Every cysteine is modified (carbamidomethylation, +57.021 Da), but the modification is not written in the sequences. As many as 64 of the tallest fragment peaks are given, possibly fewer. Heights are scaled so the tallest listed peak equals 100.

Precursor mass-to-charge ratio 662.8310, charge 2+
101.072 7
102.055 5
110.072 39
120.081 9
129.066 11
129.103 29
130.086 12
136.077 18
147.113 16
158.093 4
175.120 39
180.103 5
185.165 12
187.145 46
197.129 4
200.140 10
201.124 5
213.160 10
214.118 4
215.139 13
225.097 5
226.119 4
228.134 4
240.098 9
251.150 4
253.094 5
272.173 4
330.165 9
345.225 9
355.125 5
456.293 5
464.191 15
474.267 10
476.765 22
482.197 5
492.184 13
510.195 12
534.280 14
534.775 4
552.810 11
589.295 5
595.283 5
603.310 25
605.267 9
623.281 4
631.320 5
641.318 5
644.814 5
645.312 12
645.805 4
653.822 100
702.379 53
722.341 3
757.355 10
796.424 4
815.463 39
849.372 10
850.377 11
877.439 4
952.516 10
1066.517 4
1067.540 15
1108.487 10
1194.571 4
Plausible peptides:
#1 EQDHLVEEVAR (high, 99%)
Modifications: none
Molecular formula: C55H89N17O21
Species: Homo sapiens
Measured neutral mass: 1323.647 Da
Peak assignments: Imm-Q (101.07) | a1+ (102.06) | Imm-H (110.07) | y1-NH3+ (158.09) | y1+ (175.12) | internal-LV-CO (185.17) | internal-LV (213.16) | internal-DH-CO (225.10) | b2-H2O+ (240.10) | internal-HL (251.15) | internal-DH (253.09) | y3+ (345.23) | b3-H2O+ (355.13) | y4+ (474.27) | y8++ (476.77) | a4+ (482.20) | b4-H2O+ (492.18) | b4+ (510.20) | y9++ (534.28) | y10-H2O++ (589.30) | a5+ (595.28) | y5+ (603.31) | b5-H2O+ (605.27) | b5+ (623.28) | parent-H2O++ (653.82) | y6+ (702.38) | b6+ (722.34) | y7+ (815.46) | y8+ (952.52) | y9+ (1067.54)

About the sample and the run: Sample organism: Homo sapiens. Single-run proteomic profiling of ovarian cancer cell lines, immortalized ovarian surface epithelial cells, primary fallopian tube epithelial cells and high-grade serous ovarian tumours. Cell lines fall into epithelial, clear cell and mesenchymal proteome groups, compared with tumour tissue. Protease: trypsin. Precursor fragmentation: HCD.